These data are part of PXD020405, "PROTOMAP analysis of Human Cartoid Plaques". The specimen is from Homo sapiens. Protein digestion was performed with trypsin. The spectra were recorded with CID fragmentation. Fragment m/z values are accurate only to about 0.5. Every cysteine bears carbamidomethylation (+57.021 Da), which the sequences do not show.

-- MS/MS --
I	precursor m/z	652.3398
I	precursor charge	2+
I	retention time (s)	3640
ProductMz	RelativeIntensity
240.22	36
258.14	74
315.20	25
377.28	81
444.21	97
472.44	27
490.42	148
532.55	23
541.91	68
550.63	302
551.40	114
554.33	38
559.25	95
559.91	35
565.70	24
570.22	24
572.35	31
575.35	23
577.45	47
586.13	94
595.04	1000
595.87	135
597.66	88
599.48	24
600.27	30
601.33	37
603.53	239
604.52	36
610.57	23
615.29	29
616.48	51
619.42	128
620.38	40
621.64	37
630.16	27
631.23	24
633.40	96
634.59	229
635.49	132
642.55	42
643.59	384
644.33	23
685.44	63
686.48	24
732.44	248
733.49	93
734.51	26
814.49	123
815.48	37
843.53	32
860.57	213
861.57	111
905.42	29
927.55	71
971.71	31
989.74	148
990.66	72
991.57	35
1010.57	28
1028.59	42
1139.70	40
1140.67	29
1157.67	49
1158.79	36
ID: DAQEKLELTEK [high]
Mods: none
Calculated monoisotopic mass: 1302.6667 Da
Precursor mass error: -1.3 ppm
Cleavages seen: 10 of 10
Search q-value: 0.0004
From protein: Isoform 2 of Tropomyosin alpha-4 chain (TPM4, P67936-2)
Protein positions: 66-76
Organism: Homo sapiens
Observed mass: 1302.665 Da
Peak identities:
258.14: y2-H2O
315.20: b3
377.28: y3
444.21: b4
472.44: y4-H2O
490.42: y4
550.63: y9-H2O++
554.33: b5-H2O
559.25: y9++
572.35: b5
586.13: y10-H2O++
595.04: y10++
601.33: y5-H2O
619.42: y5
620.38: y5 M+1
643.59: precursor-H2O++
685.44: b6
686.48: b6 M+1
732.44: y6
733.49: y6 M+1
814.49: b7
815.48: b7 M+1
843.53: y7-NH3
860.57: y7
861.57: y7 M+1
927.55: b8
971.71: y8-H2O
989.74: y8
990.66: y8 M+1
1010.57: b9-H2O
1028.59: b9
1139.70: b10-H2O
1157.67: b10
1158.79: b10 M+1